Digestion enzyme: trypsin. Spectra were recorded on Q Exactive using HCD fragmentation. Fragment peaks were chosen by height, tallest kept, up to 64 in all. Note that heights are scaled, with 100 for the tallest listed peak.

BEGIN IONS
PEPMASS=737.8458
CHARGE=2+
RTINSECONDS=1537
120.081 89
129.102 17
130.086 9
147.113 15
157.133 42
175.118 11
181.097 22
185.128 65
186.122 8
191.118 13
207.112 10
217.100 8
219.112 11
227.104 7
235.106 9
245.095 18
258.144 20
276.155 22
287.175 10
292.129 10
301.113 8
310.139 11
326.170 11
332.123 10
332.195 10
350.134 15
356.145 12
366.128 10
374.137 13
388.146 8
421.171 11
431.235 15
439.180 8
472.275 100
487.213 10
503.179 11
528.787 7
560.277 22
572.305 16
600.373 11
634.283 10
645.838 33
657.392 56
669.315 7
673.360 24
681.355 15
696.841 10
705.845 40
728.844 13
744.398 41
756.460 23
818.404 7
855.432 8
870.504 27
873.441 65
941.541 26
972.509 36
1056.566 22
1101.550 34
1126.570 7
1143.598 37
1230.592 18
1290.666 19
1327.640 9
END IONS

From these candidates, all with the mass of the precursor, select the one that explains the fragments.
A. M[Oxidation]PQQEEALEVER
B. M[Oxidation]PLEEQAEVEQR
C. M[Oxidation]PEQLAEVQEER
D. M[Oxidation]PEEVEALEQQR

Option D. In terms of matched b and y ions, the counts are 4 for A, 5 for B, 6 for C and 13 for D.

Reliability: firm
Interpreted peaks: {"y1": 175.12, "b2-CH4SO": 181.10, "a2": 217.10, "b2": 245.10, "b3-CH4SO": 310.14, "int PEE": 356.15, "b3": 374.14, "y3": 431.24, "b4-CH4SO": 439.18, "b4": 503.18, "y4": 560.28, "y5": 673.36, "precursor-CH4SO++": 705.85, "precursor-H2O++": 728.84, "y6": 744.40, "y7-H2O": 855.43, "y7": 873.44, "y8": 972.51, "y9": 1101.55, "y10": 1230.59, "y11": 1327.64}